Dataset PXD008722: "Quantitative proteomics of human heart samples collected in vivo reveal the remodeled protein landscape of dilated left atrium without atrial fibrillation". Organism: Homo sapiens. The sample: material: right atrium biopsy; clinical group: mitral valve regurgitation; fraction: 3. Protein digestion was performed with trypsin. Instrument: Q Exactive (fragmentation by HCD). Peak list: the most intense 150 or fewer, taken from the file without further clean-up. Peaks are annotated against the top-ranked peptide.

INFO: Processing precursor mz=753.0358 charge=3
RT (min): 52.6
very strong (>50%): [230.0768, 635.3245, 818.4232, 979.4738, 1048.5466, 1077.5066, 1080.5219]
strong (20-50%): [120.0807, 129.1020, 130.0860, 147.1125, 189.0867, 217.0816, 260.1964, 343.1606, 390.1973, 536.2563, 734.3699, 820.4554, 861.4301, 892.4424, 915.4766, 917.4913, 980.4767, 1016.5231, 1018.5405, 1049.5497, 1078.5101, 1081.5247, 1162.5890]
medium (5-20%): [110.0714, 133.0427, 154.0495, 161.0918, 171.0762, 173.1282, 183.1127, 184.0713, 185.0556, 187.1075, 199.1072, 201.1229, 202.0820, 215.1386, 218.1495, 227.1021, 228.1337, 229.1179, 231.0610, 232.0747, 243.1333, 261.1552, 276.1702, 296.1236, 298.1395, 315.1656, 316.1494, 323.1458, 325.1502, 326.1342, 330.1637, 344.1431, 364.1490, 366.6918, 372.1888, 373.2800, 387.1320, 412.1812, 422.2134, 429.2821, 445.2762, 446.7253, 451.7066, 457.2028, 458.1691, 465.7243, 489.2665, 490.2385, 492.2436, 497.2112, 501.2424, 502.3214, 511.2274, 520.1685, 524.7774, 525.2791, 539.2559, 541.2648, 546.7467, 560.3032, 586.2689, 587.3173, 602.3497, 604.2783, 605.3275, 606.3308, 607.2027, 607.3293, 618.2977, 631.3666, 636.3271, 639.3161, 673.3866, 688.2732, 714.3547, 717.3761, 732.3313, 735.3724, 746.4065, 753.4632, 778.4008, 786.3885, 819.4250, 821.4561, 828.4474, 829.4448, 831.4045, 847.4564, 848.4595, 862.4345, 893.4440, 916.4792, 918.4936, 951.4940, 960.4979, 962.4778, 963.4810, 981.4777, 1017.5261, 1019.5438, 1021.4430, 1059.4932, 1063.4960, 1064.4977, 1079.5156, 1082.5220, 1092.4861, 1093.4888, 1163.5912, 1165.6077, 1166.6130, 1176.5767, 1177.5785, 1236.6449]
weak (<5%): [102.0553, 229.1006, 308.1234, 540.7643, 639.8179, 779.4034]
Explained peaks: 102.0553 (Imm-E); 110.0714 (Imm-H); 120.0807 (Imm-F); 129.1020 (y1-H2O); 130.0860 (y1-NH3); 133.0427 (Imm-C(cam)); 147.1125 (y1); 187.1075 (y2-NH3); 261.1552 (y3); 298.1395 (internal-VTD-H2O); 316.1494 (internal-VTD); 323.1458 (b3); 330.1637 (internal-TDL); 343.1606 (internal-VEGG); 366.6918 (b7(2+)); 372.1888 (y4-H2O); 387.1320 (internal-PEC[Carbamidomethyl]); 390.1973 (y4); 422.2134 (b4); 458.1691 (internal-PEC[Carbamidomethyl]A); 489.2665 (y5); 511.2274 (b9(2+)); 536.2563 (b5); 546.7467 (b10(2+)); 602.3497 (y6); 607.3293 (a6); 618.2977 (b6-NH3); 635.3245 (b6); 636.3271 (b6 isotope); 717.3761 (y7); 818.4232 (y8); 819.4250 (y8 isotope); 917.4913 (y9); 918.4936 (y9 isotope); 1018.5405 (y10); 1019.5438 (y10 isotope); 1021.4430 (b9); 1064.4977 (a10); 1092.4861 (b10); 1093.4888 (b10 isotope); 1165.6077 (y11); 1166.6130 (y11 isotope); 1236.6449 (y12)
Putative peptide: ANHVNVPEC[Carbamidomethyl]AFTVTDLVEGGK, 0.99
Mods: carbamidomethylation on C9; Monoisotopic mass: 2256.0845 Da; Error: +0.5 ppm; Explained intensity: 34%; Bonds covered: 16 of 20; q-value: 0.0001; Order not shown by the fragments: A1-H3, E8-C9